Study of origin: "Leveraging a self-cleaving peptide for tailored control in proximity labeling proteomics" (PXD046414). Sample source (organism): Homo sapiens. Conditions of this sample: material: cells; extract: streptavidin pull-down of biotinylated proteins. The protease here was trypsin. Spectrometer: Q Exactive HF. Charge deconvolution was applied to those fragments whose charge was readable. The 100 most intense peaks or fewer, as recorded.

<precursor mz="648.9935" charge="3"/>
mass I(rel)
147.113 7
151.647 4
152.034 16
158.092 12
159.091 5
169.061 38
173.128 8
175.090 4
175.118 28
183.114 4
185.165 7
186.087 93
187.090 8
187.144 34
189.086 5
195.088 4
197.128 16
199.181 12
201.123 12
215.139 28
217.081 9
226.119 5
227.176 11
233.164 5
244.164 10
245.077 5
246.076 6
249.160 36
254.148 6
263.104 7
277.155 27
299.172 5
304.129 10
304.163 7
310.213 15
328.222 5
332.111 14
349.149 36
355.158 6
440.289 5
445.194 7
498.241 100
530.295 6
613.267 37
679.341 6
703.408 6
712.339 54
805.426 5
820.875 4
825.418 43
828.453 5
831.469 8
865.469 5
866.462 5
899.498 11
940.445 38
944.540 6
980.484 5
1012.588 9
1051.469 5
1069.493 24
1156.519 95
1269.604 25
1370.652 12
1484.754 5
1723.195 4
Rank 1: GQYILTLSEDIVDGHER, very high
Chemical formula: C84H133N23O30
Calculated mass: 1943.9589 Da
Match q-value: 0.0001
Protein's organism: Homo sapiens
Order not fixed by the main ion series: G1-Q2, G14-H15
Ions assigned: 498.241 y4 | 1156.519 y10 | 186.087 b2 | 712.339 y6 | 825.418 y7 | 940.445 y8 | 169.061 b2-NH3 | 613.267 y5 | 249.160 int(YI-CO) | 349.149 b3 | 187.144 int(LT-CO) | 175.118 y1 | 215.139 int(LT) | 277.155 int(YI) | 1269.604 y11 | 1069.493 y9 | 197.128 int(LT-H2O) | 310.213 int(ILT-H2O) | 332.111 int(SED) | 201.123 int(LS) | 158.092 a2 | 1370.652 y12 | 199.181 int(IL-CO) | 227.176 int(IL) | 217.081 int(SE) | 187.090 b2 isotope | 173.128 int(LS-CO) | 445.194 int(LSED) | 304.163 y2 | 245.077 int(ED) | 328.222 int(ILT) | 189.086 int(SE-CO) | 1051.469 y9-H2O | 183.114 int(LS-H2O) | 195.088 int(GH)